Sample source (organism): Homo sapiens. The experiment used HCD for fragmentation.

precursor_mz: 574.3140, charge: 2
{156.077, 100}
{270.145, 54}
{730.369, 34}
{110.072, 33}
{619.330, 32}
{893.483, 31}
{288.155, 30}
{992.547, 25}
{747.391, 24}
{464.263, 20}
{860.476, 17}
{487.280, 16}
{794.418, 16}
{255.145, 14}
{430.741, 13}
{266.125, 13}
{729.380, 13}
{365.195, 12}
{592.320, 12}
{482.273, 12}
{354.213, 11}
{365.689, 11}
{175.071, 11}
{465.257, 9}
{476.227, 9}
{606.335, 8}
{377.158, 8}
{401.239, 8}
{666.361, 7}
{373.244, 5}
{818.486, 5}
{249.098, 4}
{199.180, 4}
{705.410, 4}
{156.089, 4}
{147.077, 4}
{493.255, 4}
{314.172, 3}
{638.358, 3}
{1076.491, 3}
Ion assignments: 110.07: imm(H), 147.08: a2, 156.08: y1, 175.07: b2, 255.15: y2, 266.13: QH internal, 270.15: b3-18, 288.16: b3, 354.21: y3, 365.20: HQV internal, 365.69: y6-17(2+), 373.24: a4, 401.24: b4, 430.74: y7(2+), 464.26: y4-18, 482.27: y4, 487.28: y8(2+), 493.26: QHQV internal, 619.33: y5, 638.36: a6, 666.36: b6, 730.37: y6-17, 747.39: y6, 794.42: b7, 860.48: y7, 893.48: b8, 992.55: b9
Sequence: SSLIQHQVVH
Posterior probability: 99%
Elemental formula: C50H82N16O15; Calculated mass: 1146.6146 Da; Mass error: -1.0 ppm; Matched intensity: 86%; Bond coverage: 8 of 9; From protein: Zinc finger protein 416 (ZNF416, Q9BWM5); Residues: 535-544; Protein's organism: Homo sapiens; Observed mass: 1146.613 Da; Order taken from the database: none